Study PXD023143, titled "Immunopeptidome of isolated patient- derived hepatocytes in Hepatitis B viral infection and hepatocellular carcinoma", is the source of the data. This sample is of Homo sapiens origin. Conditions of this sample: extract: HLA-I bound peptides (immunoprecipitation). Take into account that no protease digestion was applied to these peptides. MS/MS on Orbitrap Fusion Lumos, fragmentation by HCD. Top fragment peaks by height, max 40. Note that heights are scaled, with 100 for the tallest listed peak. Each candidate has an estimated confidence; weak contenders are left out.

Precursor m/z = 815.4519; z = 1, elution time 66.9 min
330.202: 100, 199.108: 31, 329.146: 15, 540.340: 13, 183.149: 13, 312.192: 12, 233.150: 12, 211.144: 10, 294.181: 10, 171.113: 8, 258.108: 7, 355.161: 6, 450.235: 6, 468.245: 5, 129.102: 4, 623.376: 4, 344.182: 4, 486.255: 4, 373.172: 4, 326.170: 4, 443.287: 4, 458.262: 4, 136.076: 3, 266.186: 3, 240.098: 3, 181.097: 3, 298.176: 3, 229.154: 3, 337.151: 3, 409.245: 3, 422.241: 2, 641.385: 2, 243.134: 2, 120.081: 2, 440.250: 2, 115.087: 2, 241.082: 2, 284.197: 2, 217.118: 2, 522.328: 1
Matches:
  SSTPLPTI - 98%
Formula: C36H62N8O13; Mass error: +1.2 ppm; Cleavages seen: 5 of 7; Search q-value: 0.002; Source protein: Lamina-associated polypeptide 2, isoform alpha (TMPO, P42166); Protein's organism: Homo sapiens; Stretches of unproven order: T7-I8
Peak identities: 233.150 y2; 330.202 y3; 443.287 y4; 540.340 y5; 641.385 y6; 373.172 b4; 486.255 b5; 312.192 y3-H2O; 522.328 y5-H2O; 623.376 y6-H2O; 355.161 b4-H2O; 468.245 b5-H2O; 458.262 a5; 171.113 int. TP-CO; 181.097 int. TP-H2O; 183.149 int. PL-CO; 199.108 int. TP; 211.144 int. PL; 409.245 int. TPLP